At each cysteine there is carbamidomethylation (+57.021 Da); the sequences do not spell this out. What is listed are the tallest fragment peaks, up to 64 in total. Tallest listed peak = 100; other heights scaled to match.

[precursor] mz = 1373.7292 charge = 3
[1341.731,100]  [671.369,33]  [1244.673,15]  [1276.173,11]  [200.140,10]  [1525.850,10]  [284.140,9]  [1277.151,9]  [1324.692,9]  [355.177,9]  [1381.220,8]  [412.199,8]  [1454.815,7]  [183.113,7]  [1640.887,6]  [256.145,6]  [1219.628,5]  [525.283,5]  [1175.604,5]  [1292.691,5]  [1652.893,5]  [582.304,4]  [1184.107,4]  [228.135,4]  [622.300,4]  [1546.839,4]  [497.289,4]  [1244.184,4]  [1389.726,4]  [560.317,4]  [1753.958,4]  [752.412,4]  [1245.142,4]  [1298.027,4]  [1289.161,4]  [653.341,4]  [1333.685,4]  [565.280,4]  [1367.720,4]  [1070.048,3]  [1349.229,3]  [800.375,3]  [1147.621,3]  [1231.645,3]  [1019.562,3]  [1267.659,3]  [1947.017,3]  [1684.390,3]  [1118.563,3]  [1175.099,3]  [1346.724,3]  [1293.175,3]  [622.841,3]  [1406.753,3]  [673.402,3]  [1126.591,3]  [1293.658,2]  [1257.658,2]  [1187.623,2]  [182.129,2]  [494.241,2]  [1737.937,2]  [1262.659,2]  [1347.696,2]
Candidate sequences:
- QVPWAGIGAM(ox)PALHTLNLDHNLIDALPPGAFAQLGQLSR (probable, 90%)
PTMs: oxidation on M10
Elemental formula: C186H292N52O52S
Error: +3.2 ppm
Explained intensity: 73%
Bonds covered: 15 of 38
Protein match: Leucine-rich repeat and fibronectin type-III domain-containing protein 4 (LRFN4, Q6PJG9)
Taxon: Homo sapiens
Observed mass: 4118.166 Da
Residues whose order the peaks leave open: Q1-V2, P3-A5, G6-I7, G8-M10, P11-H20, N21-L22, G29-A30, F31-Q33, G35-R39
Labelled peaks:
[1341.731,100][y(13)]  [671.369,33][y(13)++]  [1244.673,15][y(12)]  [1276.173,11][unknown]  [200.140,10][a(2)]  [1525.850,10][y(15)]  [284.140,9][int PW]  [1277.151,9][unknown]  [1324.692,9][unknown]  [355.177,9][int PWA]  [1381.220,8][b(26)-NH3++]  [412.199,8][int PWAG]  [1454.815,7][y(14)]  [183.113,7][unknown]  [1640.887,6][y(16)]  [256.145,6][int PW-CO]  [1219.628,5][unknown]  [525.283,5][int PWAGI]  [1175.604,5][b(22)-NH3++ isotope]  [1292.691,5][unknown]  [1652.893,5][unknown]  [582.304,4][b(5)]  [1184.107,4][unknown]  [228.135,4][b(2)]  [622.300,4][b(6)-NH3]  [1546.839,4][y(29)++]  [497.289,4][unknown]  [1244.184,4][unknown]  [1389.726,4][b(26)++]  [560.317,4][y(5)]  [1753.958,4][y(17)]  [752.412,4][b(7)]  [1245.142,4][unknown]  [1298.027,4][y(37)+++]  [1289.161,4][b(24)-NH3++]  [653.341,4][unknown]  [1333.685,4][unknown]  [565.280,4][b(5)-NH3]  [1367.720,4][precursor-H2O+++]  [1070.048,3][b(20)++]  [1349.229,3][unknown]  [800.375,3][unknown]  [1147.621,3][y(11)]  [1231.645,3][b(23)-NH3++]  [1019.562,3][y(9)]  [1267.659,3][unknown]  [1947.017,3][unknown]  [1684.390,3][y(32)++]  [1118.563,3][b(21)-NH3++]  [1175.099,3][b(22)-NH3++]  [1346.724,3][unknown]  [1293.175,3][unknown]  [622.841,3][y(12)++]  [1406.753,3][unknown]  [673.402,3][y(6)]  [1126.591,3][unknown]  [1293.658,2][unknown]  [1257.658,2][unknown]  [1187.623,2][unknown]  [182.129,2][unknown]  [494.241,2][b(4)-NH3]  [1737.937,2][unknown]  [1262.659,2][unknown]  [1347.696,2][unknown]

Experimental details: The sample is from Homo sapiens. Digestion was done with trypsin. Fragmentation by HCD.